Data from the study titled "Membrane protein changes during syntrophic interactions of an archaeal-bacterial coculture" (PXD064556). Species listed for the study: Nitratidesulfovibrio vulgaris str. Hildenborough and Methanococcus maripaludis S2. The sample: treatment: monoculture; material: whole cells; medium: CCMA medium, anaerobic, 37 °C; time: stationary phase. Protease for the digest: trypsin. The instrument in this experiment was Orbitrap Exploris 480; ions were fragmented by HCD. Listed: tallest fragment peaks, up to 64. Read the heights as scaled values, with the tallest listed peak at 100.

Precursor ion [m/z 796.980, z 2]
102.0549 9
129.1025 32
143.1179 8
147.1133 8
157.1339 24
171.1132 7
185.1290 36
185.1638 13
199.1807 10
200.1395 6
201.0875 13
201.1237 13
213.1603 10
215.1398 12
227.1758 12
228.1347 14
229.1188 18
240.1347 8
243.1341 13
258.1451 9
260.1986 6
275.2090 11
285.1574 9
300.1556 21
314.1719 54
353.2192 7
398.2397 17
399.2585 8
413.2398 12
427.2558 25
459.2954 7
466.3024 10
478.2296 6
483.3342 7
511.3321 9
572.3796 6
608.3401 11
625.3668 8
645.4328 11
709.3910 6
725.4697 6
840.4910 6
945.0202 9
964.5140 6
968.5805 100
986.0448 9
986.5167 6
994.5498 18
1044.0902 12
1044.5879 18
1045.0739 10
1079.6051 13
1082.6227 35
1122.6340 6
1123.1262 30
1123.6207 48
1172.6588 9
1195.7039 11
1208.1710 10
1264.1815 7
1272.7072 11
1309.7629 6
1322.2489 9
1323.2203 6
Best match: LGLNLNPGEIIQALK
How sure: weak, 50%
Lower-ranked matches: LGLNLNPGEIIQAIK (weak, 50%)
The sequence fits with Ile and with Leu.
Precursor neutral mass: 1591.945 Da
Peak assignments (first sequence): {"immonium E": 102.0549, "y1-18": 129.1025, "a2": 143.1179, "y1": 147.1133, "b2": 171.1132, "y2": 260.1986, "internal GLN": 285.1574, "internal GEI": 300.1556, "b4": 398.2397, "internal GEII": 413.2398, "y8-18^2": 427.2558, "y4": 459.2954, "a5": 483.3342, "b5": 511.3321, "y5": 572.3796, "b6-17": 608.3401, "b6": 625.3668, "y9": 968.5805, "y10": 1082.6227, "y11": 1195.7039, "y12": 1309.7629}